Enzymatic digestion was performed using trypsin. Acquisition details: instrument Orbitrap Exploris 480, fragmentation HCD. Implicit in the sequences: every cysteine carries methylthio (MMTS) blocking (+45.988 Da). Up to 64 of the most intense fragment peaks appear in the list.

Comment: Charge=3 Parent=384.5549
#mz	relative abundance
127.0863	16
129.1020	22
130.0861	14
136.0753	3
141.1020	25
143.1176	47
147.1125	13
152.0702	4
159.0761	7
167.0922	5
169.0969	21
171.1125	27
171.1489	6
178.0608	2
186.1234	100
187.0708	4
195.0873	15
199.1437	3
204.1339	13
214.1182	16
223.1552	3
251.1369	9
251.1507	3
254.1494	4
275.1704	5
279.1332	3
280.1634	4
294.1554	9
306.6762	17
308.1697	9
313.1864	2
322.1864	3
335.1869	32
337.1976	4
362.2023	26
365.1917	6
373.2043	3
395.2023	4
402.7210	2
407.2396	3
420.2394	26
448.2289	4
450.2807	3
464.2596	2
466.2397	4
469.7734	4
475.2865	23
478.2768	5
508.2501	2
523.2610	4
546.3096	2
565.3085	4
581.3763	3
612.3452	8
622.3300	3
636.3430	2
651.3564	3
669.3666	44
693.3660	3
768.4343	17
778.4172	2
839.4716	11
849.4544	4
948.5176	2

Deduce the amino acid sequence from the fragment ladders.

Given a precursor m/z of 384.5549 and a charge of 3+, the neutral mass equals 1150.643 Da.

Reading from the C-terminal end, the y series starts at water plus a proton (19.018):
y1 147.1125: +128.0947 = K
y2 204.1339: +57.0214 = G
y3 275.1704: +71.0365 = A
y4 362.2023: +87.0319 = S
y5 475.2865: +113.0842 = L/I
y6 612.3452: +137.0587 = H
y7 669.3666: +57.0214 = G
y8 768.4343: +99.0677 = V
y9 839.4716: +71.0373 = A
From the end of the y ladder to the whole peptide (MH+): 312.18 = a gap, not read here

Beginning at a proton (1.007), read the b ions from the N-terminus:
b2 214.1182: +213.1109 = possibly G + R, or N + V (order not shown)
b3 313.1864: +99.0682 = V
b 948.5176: +635.3312 = a gap, not read here
How far from the last b ion to MH+ minus water? 185.12 = possibly G + K (order not shown)

Sequence with mass gaps: [gap 213.1109]VAVGHLSAGK. L stands for leucine or isoleucine, which have the same mass.

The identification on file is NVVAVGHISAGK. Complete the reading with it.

- NV: calculated 213.111, observed 213.1109
Its calculated mass is 1150.646 Da, and the precursor gives 1150.643.

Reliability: 99%
Ion assignments:
  129.1020 y1-H2O+
  130.0861 y1-NH3+
  143.1176 int VA-CO
  147.1125 y1+
  159.0761 int SA
  167.0922 int GH-CO
  171.1125 int VA
  171.1489 int VV-CO
  186.1234 a2+
  195.0873 int GH
  199.1437 int VV
  204.1339 y2+
  214.1182 b2+
  223.1552 int HI-CO
  251.1507 int HI
  275.1704 y3+
  294.1554 int VGH
  306.6762 y6++
  308.1697 int GHI
  313.1864 b3+
  335.1869 y7++
  362.2023 y4+
  365.1917 int AVGH
  395.2023 int GHIS
  407.2396 int VGHI
  420.2394 y9++
  469.7734 y10++
  475.2865 y5+
  612.3452 y6+
  651.3564 y7-H2O+
  669.3666 y7+
  768.4343 y8+
  839.4716 y9+
  948.5176 b10+